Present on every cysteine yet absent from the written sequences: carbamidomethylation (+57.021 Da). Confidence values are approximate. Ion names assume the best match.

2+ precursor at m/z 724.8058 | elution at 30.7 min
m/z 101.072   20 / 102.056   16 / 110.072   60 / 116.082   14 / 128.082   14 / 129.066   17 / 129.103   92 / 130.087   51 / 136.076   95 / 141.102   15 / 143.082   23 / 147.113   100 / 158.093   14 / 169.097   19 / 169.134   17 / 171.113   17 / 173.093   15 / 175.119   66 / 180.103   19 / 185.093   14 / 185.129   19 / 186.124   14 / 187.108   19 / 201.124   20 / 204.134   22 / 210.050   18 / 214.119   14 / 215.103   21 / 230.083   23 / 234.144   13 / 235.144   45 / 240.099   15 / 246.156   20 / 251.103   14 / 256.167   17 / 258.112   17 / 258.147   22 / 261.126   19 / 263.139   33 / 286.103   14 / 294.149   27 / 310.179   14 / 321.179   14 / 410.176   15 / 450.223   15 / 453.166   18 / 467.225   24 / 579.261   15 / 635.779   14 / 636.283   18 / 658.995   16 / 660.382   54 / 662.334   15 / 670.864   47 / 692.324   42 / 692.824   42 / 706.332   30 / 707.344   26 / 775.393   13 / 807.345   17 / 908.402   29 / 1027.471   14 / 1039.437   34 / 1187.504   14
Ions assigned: 102.056 is E immonium, 129.103 is y(1)-H2O, 130.087 is y(1)-NH3, 136.076 is Y immonium, 147.113 is y(1), 234.144 is y(2), 235.144 is a(2), 263.139 is b(2), 321.179 is y(3), 410.176 is b(3), 450.223 is y(4), 579.261 is y(5), 807.345 is y(7), 908.402 is y(8), 1039.437 is y(9)
Ranking: {"VYM[Oxidation]MTNNEESSK": "firm, 99%"}
Formula: C58H93N15O24S2
Theoretical neutral mass: 1447.5959 Da
Share of listed intensity explained: 35%
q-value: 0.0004
Order not fixed by the main ion series: V1-Y2

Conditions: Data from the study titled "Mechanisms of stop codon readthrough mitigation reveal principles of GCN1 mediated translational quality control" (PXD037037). Species in the dataset: Caenorhabditis elegans and Homo sapiens. Proteins were subjected to digestion with trypsin. The measurements used Q Exactive HF as the mass spectrometer and HCD for fragmentation.